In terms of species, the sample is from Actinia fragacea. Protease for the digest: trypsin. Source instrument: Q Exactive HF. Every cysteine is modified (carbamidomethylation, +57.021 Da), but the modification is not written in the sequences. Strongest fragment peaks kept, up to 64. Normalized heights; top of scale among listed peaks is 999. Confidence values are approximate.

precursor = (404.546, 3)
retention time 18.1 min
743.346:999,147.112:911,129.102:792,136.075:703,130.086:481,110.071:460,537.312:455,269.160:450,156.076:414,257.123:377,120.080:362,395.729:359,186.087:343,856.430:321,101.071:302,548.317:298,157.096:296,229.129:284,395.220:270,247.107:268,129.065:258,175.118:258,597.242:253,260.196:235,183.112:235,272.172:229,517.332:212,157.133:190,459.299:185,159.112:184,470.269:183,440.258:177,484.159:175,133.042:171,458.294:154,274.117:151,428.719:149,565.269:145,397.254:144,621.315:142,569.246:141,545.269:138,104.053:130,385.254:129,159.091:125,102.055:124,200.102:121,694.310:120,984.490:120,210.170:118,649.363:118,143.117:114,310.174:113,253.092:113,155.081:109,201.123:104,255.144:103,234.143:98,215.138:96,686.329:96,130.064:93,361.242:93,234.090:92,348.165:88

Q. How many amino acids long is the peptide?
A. It contains 12 residues.

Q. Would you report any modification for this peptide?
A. No, none.

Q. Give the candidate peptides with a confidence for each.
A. VGAGAIGCEHLK
ID confidence: 0.99

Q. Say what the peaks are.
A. y6 743.346 | y1 147.112 | a2 129.102 | y1-NH3 130.086 | H immonium 110.071 | int. GAGA 257.123 | int. GAG 186.087 | y7 856.430 | b2 157.096 | y2 260.196 | int. GCEH 484.159 | C(cam) immonium 133.042 | y7++ 428.719 | y3 397.254 | E immonium 102.055 | int. AGA 200.102 | y9 984.490 | b8 686.329

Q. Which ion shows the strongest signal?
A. m/z: 743.346 | Ion: y6 | Description: the last 6 residues (GCEHLK), charge 1+

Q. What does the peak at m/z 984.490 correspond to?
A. m/z 984.490 = y9; the last 9 residues (GAIGCEHLK), charge 1+.

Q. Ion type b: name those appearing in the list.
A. b2 and b8.